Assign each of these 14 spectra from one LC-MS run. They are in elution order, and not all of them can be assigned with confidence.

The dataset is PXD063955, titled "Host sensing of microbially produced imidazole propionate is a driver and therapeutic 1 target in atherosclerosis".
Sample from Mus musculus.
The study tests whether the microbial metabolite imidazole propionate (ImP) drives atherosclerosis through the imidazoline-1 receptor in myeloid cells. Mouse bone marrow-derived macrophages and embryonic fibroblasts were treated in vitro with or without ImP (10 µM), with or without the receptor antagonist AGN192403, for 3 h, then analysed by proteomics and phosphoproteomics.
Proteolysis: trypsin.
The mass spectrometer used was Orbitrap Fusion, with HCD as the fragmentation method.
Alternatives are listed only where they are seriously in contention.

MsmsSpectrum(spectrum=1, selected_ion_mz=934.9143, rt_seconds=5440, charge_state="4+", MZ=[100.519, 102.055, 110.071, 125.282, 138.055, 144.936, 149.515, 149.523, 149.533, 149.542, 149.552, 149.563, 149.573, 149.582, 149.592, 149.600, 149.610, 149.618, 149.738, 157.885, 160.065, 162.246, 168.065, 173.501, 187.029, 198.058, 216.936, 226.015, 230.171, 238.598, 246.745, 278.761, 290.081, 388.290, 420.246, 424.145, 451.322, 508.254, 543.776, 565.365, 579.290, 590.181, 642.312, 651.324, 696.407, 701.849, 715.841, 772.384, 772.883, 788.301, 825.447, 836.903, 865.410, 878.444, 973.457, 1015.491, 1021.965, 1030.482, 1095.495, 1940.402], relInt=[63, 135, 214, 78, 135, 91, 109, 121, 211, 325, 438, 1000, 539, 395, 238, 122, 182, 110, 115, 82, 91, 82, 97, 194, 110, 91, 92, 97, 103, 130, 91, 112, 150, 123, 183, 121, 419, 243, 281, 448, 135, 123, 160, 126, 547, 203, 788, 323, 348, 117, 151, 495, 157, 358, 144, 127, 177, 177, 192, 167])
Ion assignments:
y1: 451.322
y2: 565.365
y3: 696.407
y4: 825.447
b1: 420.246
b5: 878.444
b6: 1015.491
b6^2+: 508.254
b7^2+: 543.776
b8^2+: 579.290
b10^2+: 651.324
b11^2+: 715.841
b12^2+: 772.384
b13^2+: 836.903
b14^2+: 865.410
b16^2+: 973.457
b17^2+: 1030.482
b10-H2O^2+: 642.312
b17-NH3^2+: 1021.965
int(C[Carbamidomethyl]E): 290.081
Imm-E: 102.055
Imm-H: 110.071
b12^2+ isotope: 772.883
Shortlist: {"[TMTpro]-DVETEHAASGEIEGESNESDSGSC[Carbamidomethyl]EEMNK[TMTpro] selected as M+1": "more likely than not", "[TMTpro]-DVETEHAASGEIEGESN[Deamidated]ESDSGSC[Carbamidomethyl]EEMNK[TMTpro]": "less likely"}
The extra dalton could be deamidation or an isotope peak.

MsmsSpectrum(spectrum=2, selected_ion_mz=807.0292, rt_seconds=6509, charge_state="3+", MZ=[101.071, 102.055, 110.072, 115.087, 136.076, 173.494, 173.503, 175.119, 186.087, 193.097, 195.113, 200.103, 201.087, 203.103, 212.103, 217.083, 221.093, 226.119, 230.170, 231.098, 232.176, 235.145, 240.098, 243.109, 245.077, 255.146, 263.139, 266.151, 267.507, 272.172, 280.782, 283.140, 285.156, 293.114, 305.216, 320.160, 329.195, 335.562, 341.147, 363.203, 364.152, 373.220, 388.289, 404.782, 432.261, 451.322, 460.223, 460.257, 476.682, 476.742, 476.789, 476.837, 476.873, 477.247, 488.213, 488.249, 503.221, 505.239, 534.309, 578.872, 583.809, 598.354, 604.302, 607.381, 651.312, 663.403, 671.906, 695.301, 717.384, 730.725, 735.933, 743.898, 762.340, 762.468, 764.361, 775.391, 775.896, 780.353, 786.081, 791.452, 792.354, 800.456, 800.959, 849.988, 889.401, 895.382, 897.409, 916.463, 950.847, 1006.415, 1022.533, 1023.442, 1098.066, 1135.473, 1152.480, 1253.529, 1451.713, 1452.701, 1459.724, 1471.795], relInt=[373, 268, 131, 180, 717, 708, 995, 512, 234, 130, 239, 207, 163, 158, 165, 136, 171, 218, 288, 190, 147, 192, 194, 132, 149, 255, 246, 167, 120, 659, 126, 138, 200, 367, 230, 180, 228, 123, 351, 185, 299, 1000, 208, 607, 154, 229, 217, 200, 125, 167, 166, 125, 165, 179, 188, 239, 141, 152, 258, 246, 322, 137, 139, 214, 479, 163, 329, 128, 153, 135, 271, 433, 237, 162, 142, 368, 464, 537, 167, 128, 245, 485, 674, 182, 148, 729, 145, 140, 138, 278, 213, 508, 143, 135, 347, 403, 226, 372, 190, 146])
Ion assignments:
y1: 175.119
y2: 272.172
y3: 373.220
y4: 488.249
y5: 651.312
y6: 780.353
y7: 895.382
y8: 1023.442
y9: 1152.480
y10: 1253.529
y13^2+: 762.340
b3: 285.156
b5: 505.239
y2-NH3: 255.146
y8-NH3: 1006.415
y8-H2O^2+: 503.221
b5-NH3: 488.213
a5: 477.247
int(GQG): 243.109
int(GYV): 320.160
int(YEA): 364.152
Imm-Q: 101.071
Imm-E: 102.055
Imm-Y: 136.076
Shortlist: {"VGQGYVYEAAQTEQDEYDTPR": "almost certain"}

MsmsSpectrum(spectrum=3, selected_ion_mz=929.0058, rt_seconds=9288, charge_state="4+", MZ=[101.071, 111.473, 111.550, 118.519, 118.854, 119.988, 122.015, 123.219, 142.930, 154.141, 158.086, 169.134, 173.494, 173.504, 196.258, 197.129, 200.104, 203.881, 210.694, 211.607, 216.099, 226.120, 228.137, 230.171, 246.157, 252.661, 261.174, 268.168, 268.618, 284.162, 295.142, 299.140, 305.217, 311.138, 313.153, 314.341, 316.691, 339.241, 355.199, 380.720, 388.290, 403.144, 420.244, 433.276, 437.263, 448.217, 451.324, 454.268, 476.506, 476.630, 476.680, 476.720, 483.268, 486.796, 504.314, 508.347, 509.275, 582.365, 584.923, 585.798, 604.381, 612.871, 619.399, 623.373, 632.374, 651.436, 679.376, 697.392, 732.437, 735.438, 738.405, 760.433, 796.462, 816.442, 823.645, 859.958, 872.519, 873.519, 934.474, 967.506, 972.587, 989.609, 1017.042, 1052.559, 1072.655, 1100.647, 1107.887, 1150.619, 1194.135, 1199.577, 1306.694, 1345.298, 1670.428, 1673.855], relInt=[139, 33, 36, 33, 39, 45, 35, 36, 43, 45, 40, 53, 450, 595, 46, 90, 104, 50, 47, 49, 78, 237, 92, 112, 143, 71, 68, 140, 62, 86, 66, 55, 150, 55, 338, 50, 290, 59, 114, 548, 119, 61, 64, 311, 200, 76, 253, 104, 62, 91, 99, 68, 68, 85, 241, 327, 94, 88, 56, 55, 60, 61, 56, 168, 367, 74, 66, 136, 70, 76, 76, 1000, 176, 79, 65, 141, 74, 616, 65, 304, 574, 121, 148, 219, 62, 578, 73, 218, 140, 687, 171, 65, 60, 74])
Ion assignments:
y1: 451.324
y2: 508.347
y3: 623.373
y4: 738.405
y8: 1199.577
y9^2+: 816.442
y10^2+: 859.958
y12^2+: 967.506
y13^2+: 1017.042
y14^2+: 1052.559
y16^2+: 1150.619
y17^2+: 1194.135
y19^2+: 1306.694
b1: 433.276
b2: 504.314
b3: 632.374
b4: 760.433
b5: 873.519
b6: 972.587
b7: 1100.647
a3: 604.381
a4: 732.437
a7: 1072.655
int(PV-CO): 169.134
int(PV): 197.129
int(AQ): 200.104
int(QS): 216.099
int(QP): 226.120
int(VQ): 228.137
int(PVA): 268.168
int(SPV): 284.162
int(PQS-H2O): 295.142
int(PQS): 313.153
int(SPVA): 355.199
int(PVAVS): 454.268
int(PQSPV): 509.275
int(SQSK[TMTpro]): 735.438
Imm-Q: 101.071
intact tag: 305.217
Shortlist: {"[TMTpro]-QAQQIVQPQSPVAVSQSK[TMTpro]PGC[Carbamidomethyl]FDN[Deamidated]GK[TMTpro] selected as M+1": "highly likely"}

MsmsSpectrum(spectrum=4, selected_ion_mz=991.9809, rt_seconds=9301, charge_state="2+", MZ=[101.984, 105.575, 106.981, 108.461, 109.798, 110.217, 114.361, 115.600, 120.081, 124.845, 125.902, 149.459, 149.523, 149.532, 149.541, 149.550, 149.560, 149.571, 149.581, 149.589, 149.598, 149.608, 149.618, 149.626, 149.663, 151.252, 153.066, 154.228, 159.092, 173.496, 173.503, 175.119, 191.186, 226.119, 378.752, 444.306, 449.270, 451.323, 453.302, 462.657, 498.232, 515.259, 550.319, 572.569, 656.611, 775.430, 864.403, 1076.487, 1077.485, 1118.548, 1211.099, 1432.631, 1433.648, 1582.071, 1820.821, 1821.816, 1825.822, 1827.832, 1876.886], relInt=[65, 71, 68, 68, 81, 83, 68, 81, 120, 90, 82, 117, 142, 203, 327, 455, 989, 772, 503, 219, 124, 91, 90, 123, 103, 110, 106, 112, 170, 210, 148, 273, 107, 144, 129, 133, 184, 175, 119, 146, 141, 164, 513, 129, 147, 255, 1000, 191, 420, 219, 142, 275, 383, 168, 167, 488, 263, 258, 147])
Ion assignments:
y1: 175.119
y4: 515.259
y6: 864.403
y8: 1076.487
y11: 1432.631
b2: 449.270
b3: 550.319
b5: 775.430
b8: 1118.548
y4-NH3: 498.232
Imm-W: 159.092
y8 isotope: 1077.485
Shortlist: {"[TMTpro]-GSTPQMPDWYNPER selected as M+1": "almost certain"}

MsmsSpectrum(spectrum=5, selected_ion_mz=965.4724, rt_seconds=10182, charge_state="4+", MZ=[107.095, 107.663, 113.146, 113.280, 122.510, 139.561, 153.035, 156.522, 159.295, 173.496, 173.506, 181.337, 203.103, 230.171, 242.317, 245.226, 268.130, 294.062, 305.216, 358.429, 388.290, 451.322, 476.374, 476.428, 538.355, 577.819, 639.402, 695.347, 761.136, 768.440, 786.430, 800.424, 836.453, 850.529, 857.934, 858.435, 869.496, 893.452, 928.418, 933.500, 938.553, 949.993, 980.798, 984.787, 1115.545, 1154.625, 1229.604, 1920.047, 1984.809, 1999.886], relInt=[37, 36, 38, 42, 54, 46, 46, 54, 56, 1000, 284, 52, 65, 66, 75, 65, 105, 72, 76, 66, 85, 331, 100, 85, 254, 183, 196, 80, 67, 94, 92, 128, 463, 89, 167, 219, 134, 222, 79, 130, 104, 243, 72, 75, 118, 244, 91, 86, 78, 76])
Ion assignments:
y1: 451.322
y2: 538.355
y3: 639.402
y4: 768.440
y5: 869.496
y8: 1154.625
y8^2+: 577.819
b9^2+: 695.347
b11^2+: 800.424
b12^2+: 857.934
b13^2+: 893.452
b14^2+: 949.993
b17^2+: 1115.545
b19^2+: 1229.604
a2: 203.103
intact tag: 305.216
b12^2+ isotope: 858.435
Shortlist: {"TEK[TMTpro]PDQDRDPIDALSEDLDSC[Carbamidomethyl]PSTTETSK[TMTpro]": "highly likely"}

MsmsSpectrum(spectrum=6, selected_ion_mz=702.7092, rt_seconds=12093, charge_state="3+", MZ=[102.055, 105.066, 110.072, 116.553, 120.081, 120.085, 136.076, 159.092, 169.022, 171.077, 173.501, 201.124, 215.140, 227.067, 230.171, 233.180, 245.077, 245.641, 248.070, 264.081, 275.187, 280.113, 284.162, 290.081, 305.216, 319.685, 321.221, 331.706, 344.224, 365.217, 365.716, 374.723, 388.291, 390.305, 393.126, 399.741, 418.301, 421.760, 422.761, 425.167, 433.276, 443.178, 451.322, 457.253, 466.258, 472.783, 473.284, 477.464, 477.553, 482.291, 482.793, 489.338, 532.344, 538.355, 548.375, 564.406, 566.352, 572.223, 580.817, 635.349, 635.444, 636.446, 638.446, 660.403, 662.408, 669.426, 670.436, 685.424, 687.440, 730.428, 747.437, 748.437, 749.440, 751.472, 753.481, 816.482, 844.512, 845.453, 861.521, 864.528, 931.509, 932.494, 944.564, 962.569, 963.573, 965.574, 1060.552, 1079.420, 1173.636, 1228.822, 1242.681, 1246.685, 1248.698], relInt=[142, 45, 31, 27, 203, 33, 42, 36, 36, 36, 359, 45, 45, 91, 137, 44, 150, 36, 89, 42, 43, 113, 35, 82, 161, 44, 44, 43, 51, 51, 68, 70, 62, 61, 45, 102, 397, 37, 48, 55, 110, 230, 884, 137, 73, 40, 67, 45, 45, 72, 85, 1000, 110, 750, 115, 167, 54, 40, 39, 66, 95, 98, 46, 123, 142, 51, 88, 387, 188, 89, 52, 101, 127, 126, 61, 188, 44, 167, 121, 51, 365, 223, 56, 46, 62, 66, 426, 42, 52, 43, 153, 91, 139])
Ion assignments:
y1: 451.322
y2: 538.355
y3: 685.424
y4: 845.453
y5: 932.494
b1: 418.301
b2: 489.338
b4: 687.440
b5: 816.482
b6: 931.509
b7: 1060.552
b8: 1173.636
b4-H2O: 669.426
a1: 390.305
int(LS): 201.124
int(ED-H2O): 227.067
int(ED): 245.077
int(SC[Carbamidomethyl]): 248.070
int(PTED): 443.178
int(PTEDE): 572.223
Imm-E: 102.055
Imm-F: 120.081
intact tag: 305.216
Shortlist: {"[TMTpro]-LAPTEDELSC[Carbamidomethyl]FSK[TMTpro] selected as M+1": "almost certain"}

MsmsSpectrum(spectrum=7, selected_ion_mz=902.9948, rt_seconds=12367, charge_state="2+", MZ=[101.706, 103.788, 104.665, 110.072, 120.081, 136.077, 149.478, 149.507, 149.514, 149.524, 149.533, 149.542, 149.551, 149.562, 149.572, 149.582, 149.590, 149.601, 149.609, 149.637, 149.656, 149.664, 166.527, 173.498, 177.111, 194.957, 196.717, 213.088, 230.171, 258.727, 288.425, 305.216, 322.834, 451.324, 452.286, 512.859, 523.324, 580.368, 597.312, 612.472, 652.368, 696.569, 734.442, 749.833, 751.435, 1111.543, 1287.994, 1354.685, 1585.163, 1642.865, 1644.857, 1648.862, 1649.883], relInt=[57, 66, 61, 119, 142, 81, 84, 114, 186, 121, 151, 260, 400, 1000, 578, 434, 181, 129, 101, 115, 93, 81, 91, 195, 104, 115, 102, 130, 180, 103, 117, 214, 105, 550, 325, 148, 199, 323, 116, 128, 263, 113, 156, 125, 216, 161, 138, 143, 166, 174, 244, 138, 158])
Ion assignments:
y1: 451.324
y2: 580.368
b1: 452.286
b2: 523.324
b3: 652.368
b4: 751.435
b7: 1111.543
Imm-F: 120.081
intact tag: 305.216
Shortlist: {"[TMTpro]-FAEVC[Carbamidomethyl]EALEK[TMTpro] selected as M+1": "almost certain"}

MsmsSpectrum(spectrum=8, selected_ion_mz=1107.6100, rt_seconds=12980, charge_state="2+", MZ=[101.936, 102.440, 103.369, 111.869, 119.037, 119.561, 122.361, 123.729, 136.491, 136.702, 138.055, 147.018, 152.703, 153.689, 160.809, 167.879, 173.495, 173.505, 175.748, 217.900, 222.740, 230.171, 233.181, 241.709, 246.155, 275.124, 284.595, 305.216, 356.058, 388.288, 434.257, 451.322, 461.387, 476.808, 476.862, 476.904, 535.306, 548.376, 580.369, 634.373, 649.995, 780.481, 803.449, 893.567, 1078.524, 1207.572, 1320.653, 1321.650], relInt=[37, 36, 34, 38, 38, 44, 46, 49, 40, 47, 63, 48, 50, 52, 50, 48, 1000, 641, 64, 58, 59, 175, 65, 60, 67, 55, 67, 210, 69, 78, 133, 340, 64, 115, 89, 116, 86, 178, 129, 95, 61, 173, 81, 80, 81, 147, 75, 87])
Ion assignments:
y1: 451.322
y2: 580.369
y4: 780.481
y5: 893.567
b1: 434.257
b2: 535.306
b3: 634.373
b7: 1078.524
b8: 1207.572
b9: 1320.653
intact tag: 305.216
b9 isotope: 1321.650
Shortlist: {"[TMTpro]-ETVEEGEEIISLEK[TMTpro] selected as M+1": "almost certain"}

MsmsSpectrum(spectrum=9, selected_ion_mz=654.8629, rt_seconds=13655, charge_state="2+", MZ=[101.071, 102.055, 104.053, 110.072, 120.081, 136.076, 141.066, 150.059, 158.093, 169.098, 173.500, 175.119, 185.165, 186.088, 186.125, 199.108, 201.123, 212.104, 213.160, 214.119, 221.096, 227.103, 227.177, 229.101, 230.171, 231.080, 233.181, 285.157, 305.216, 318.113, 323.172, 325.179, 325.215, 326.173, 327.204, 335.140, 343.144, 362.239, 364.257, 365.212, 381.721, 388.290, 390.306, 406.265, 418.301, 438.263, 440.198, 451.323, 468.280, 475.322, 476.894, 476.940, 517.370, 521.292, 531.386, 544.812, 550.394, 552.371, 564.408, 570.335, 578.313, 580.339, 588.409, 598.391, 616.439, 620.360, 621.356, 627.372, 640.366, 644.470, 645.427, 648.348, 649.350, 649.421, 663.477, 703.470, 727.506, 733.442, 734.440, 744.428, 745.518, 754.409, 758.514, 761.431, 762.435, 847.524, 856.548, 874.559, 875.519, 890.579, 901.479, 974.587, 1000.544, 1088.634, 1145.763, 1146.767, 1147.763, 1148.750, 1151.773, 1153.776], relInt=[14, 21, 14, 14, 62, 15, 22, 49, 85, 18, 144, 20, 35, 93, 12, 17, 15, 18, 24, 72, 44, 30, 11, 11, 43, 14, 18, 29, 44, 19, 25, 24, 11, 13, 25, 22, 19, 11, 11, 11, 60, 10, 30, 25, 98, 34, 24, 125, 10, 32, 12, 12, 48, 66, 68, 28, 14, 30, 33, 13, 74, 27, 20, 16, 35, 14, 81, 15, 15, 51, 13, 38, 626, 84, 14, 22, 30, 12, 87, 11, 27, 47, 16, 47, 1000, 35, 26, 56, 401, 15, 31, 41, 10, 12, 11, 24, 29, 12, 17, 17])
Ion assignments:
y1: 150.059
y2: 221.096
y3: 335.140
b1: 406.265
b2: 521.292
b3: 578.313
b4: 649.350
b5: 762.435
b6: 875.519
b7: 974.587
b8: 1088.634
y3-NH3: 318.113
b5-H2O: 744.428
a4: 621.356
a5: 734.440
a6: 847.524
int(NA-CO): 158.093
int(LV-CO): 185.165
int(NA): 186.088
int(VN-CO): 186.125
int(LV): 213.160
int(VN): 214.119
int(LL): 227.177
int(VNA): 285.157
int(LVN): 327.204
Imm-M: 104.053
intact tag: 305.216
Shortlist: {"[TMTpro]-TDGALLVNAM": "almost certain"}

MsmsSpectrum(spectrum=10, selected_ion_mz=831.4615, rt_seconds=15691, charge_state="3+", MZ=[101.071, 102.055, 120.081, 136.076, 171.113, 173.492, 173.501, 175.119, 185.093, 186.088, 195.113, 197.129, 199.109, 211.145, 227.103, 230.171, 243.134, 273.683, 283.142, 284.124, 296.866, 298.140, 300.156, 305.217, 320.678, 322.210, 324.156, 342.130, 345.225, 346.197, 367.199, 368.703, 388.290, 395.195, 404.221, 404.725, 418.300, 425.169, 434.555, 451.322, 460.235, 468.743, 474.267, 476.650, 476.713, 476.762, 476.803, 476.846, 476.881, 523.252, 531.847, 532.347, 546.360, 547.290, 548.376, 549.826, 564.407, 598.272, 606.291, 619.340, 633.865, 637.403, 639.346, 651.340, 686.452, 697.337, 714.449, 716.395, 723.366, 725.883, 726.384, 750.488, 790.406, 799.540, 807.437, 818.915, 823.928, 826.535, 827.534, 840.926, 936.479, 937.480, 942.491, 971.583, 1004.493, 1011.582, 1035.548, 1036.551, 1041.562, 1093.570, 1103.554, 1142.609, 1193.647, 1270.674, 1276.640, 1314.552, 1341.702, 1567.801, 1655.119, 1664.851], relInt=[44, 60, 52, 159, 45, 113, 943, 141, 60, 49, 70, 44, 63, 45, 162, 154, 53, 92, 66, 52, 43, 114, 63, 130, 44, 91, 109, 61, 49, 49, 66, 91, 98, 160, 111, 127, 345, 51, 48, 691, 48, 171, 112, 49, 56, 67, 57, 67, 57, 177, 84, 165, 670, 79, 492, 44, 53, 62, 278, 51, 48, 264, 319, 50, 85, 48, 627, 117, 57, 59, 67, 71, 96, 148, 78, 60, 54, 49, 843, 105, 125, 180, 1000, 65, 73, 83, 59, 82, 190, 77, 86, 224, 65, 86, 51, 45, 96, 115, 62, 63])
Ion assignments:
y1: 175.119
y3: 345.225
y4: 474.267
y6: 716.395
y8: 942.491
y9: 1041.562
y10: 1142.609
y11: 1270.674
y12: 1341.702
y14: 1567.801
y15: 1664.851
b1: 418.300
b2: 546.360
b4: 714.449
b5: 827.534
y15-H2O^2+: 823.928
a4: 686.452
a5: 799.540
int(PEA): 298.140
int(EVA): 300.156
int(PPE): 324.156
int(PPEA): 395.195
int(PPEAQ): 523.252
int(PELEE): 598.272
Imm-Q: 101.071
Imm-E: 102.055
intact tag: 305.217
Shortlist: {"[TMTpro]-LQPALPPEAQTVPELEEVAR selected as M+1": "almost certain"}

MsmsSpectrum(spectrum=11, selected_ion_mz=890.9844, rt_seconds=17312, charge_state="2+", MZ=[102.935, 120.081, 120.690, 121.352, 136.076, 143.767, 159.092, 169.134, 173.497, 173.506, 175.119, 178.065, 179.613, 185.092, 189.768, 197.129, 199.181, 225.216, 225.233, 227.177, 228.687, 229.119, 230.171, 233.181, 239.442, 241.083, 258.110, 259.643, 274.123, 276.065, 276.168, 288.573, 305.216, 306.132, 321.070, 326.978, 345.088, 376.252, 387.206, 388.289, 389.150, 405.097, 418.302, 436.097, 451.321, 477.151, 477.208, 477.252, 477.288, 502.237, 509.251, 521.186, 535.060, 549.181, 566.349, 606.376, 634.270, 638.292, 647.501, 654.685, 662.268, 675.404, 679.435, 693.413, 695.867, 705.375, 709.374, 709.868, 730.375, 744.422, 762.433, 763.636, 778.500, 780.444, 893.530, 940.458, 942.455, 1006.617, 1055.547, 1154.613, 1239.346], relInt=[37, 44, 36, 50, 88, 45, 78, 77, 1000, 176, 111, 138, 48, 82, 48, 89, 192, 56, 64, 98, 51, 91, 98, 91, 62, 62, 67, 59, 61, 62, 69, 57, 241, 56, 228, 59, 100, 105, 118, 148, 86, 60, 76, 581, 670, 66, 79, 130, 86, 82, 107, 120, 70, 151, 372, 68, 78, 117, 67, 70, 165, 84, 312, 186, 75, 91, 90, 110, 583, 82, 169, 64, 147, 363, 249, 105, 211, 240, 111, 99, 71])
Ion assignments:
y1: 451.321
y2: 566.349
y3: 679.435
y4: 778.500
y5: 893.530
y6: 1006.617
b2: 227.177
b3: 387.206
b5: 662.268
a2: 199.181
a5: 634.270
int(C[Carbamidomethyl]DI): 389.150
int(C[Carbamidomethyl]C[Carbamidomethyl]D): 436.097
int(C[Carbamidomethyl]DIL): 502.237
int(IC[Carbamidomethyl]C[Carbamidomethyl]D): 549.181
intact tag: 305.216
Shortlist: {"LIC[Carbamidomethyl]C[Carbamidomethyl]DILDVLDK[TMTpro]": "almost certain"}

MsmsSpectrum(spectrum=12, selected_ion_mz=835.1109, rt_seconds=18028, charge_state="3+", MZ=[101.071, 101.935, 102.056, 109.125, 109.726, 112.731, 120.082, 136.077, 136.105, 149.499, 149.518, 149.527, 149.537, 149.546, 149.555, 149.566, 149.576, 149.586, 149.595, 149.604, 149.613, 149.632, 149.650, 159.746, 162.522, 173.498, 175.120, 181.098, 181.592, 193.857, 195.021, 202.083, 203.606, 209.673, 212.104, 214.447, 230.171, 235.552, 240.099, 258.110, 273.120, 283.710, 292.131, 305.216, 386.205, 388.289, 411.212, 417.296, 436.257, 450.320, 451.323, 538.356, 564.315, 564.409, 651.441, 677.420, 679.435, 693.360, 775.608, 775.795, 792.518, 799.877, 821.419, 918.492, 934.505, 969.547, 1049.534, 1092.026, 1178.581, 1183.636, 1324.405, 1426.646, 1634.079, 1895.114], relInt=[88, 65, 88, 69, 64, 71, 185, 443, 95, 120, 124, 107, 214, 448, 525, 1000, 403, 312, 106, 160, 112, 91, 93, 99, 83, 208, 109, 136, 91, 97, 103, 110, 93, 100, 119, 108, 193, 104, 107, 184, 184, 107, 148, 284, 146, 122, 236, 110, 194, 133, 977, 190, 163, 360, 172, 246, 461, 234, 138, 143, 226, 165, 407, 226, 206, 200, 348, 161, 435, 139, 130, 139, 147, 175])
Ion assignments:
y1: 451.323
y2: 564.409
y3: 679.435
y4: 792.518
b1: 436.257
b2: 564.315
b3: 693.360
b4: 821.419
b5: 934.505
b6: 1049.534
b7: 1178.581
Imm-Q: 101.071
Imm-E: 102.056
Imm-Y: 136.077
intact tag: 305.216
Shortlist: {"[TMTpro]-MQQ[Deamidated]QLDEYQELLDIK[TMTpro]": "highly likely"}

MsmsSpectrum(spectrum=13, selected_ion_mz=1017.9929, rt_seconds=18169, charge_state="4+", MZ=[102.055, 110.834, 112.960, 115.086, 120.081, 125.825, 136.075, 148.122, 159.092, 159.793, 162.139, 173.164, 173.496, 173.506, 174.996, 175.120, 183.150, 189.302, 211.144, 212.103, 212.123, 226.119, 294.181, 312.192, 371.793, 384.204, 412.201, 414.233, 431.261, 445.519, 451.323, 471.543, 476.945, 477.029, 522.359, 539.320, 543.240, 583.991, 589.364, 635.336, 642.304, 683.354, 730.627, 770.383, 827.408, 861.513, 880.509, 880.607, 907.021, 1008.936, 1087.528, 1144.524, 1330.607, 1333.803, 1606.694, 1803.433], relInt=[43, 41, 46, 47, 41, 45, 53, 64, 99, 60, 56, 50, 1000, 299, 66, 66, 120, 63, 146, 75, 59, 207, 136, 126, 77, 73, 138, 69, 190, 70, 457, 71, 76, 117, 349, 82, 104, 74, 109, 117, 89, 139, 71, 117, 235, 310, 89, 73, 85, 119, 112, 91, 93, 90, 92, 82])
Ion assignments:
y1: 451.323
y2: 522.359
y5: 861.513
y5^2+: 431.261
b3: 683.354
b4: 770.383
b5: 827.408
b7: 1087.528
b10: 1330.607
int(PIT-H2O): 294.181
int(PIT): 312.192
int(PQW): 412.201
Imm-E: 102.055
Imm-F: 120.081
Imm-Y: 136.075
Imm-W: 159.092
Shortlist: {"[TMTpro]-FC[Carbamidomethyl]ASGPYGGEDC[Carbamidomethyl]PQWM[Oxidation]VPITISTSEDPNQAK[TMTpro] selected as M+2": "more likely than not", "[TMTpro]-FC[Carbamidomethyl]ASGPYGGEDC[Carbamidomethyl]PQWMVP[Oxidation]ITISTSEDPNQAK[TMTpro] selected as M+2": "less likely"}
The site of the modification is ambiguous.

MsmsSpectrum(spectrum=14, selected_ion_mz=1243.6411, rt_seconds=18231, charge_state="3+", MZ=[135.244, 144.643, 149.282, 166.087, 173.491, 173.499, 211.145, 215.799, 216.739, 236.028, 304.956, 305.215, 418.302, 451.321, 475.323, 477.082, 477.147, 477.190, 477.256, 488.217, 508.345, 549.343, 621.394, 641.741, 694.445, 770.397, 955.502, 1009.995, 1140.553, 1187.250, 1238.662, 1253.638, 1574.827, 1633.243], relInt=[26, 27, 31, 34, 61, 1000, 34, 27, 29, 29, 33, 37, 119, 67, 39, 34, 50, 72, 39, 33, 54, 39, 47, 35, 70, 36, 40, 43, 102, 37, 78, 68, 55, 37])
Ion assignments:
y1: 451.321
y2: 508.345
y4: 694.445
y6^2+: 621.394
y11^2+: 955.502
y16^2+: 1238.662
b1: 418.302
b2: 549.343
b8: 1140.553
b9: 1253.638
intact tag: 305.215
Shortlist: {"[TMTpro]-LMSSNSTDLPLNIEC[Carbamidomethyl]FMN[Deamidated]DK[TMTpro]DVSGK[TMTpro]": "more likely than not", "[TMTpro]-LMSSNSTDLPLN[Deamidated]IEC[Carbamidomethyl]FMNDK[TMTpro]DVSGK[TMTpro]": "less likely"}